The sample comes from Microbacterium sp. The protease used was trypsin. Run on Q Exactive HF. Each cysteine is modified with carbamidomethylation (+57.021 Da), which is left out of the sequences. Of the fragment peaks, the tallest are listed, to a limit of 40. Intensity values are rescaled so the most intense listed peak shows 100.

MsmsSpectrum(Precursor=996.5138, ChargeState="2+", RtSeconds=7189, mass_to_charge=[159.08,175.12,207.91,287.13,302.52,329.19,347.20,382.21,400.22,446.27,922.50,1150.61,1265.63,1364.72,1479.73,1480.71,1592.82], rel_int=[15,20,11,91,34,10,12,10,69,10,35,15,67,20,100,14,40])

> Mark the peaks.
159.08 (b2) | 175.12 (y1) | 287.13 (b3) | 329.19 (y3-H2O) | 347.20 (y3) | 382.21 (b4-H2O) | 400.22 (b4) | 446.27 (y4) | 922.50 (y8) | 1150.61 (y10) | 1265.63 (y11) | 1364.72 (y12) | 1479.73 (y13) | 1592.82 (y14)

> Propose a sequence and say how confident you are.
SAQLIDVDDLAEYIVTAR
P(correct): 99%

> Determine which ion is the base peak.
The peak at m/z 1479.73 is the ion y13, which here means the last 13 residues (DVDDLAEYIVTAR), charge 1+.

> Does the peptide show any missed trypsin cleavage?
It has none.

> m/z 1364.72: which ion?
The peak at m/z 1364.72 belongs to y12, i.e. the last 12 residues (VDDLAEYIVTAR), charge 1+.

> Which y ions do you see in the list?
y1, y3, y4, y8, y10, y11, y12, y13 and y14.